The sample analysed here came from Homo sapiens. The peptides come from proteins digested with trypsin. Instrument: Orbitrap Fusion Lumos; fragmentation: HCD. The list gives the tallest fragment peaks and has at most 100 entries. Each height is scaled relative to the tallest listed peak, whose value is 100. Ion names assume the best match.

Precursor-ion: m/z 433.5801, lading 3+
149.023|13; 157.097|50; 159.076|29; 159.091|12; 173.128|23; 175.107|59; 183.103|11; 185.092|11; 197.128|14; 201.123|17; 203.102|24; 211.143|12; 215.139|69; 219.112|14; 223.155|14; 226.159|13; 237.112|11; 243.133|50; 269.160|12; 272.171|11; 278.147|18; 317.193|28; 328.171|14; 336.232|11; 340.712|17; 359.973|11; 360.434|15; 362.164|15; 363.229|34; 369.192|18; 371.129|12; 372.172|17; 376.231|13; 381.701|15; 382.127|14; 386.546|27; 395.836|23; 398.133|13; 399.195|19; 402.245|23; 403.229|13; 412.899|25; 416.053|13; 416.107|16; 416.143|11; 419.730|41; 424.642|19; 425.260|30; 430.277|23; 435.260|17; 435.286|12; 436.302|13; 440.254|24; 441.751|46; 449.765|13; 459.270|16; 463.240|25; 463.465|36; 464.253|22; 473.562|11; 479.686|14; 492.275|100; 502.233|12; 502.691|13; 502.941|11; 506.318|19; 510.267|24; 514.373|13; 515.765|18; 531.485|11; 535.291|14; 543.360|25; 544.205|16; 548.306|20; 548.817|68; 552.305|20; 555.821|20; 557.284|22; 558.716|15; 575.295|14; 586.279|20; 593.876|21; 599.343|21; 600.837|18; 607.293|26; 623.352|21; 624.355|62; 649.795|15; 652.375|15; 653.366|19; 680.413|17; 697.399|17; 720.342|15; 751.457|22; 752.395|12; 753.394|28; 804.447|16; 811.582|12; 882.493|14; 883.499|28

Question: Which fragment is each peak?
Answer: 175.107 a2+, 185.092 b2-H2O+, 203.102 b2+, 317.193 y3+, 340.712 y6++, 376.231 y7++, 430.277 y4+, 441.751 y8++, 492.275 y9++, 543.360 y5+, 548.817 y10++, 599.343 y11++, 680.413 y6+, 751.457 y7+, 882.493 y8+

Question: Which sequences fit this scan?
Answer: {"TTITMAHLLAAR": "99%"}

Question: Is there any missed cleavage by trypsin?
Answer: Missed sites: 0.